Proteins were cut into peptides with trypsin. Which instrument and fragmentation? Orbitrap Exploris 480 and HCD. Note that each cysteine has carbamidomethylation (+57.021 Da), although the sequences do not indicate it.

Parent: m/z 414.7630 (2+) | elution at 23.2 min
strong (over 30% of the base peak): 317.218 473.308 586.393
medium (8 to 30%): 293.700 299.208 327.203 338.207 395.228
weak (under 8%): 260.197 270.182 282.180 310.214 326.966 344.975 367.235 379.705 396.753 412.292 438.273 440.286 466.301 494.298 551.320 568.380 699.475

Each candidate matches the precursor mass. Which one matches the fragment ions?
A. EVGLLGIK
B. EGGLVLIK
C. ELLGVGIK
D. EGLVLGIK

ELLGVGIK, option C. Compare the matched b and y ions: 3 for A, 2 for B, 6 for C and 3 for D.

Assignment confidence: confident
Identified fragments: y2 (260.197); LGV internal (270.182); y6^2+ (293.700); y3-H2O (299.208); y3 (317.218); LGVG internal (327.203); b3-H2O (338.207); b4-H2O (395.228); y5 (473.308); b5-H2O (494.298); b6-H2O (551.320); y6 (586.393); y7 (699.475)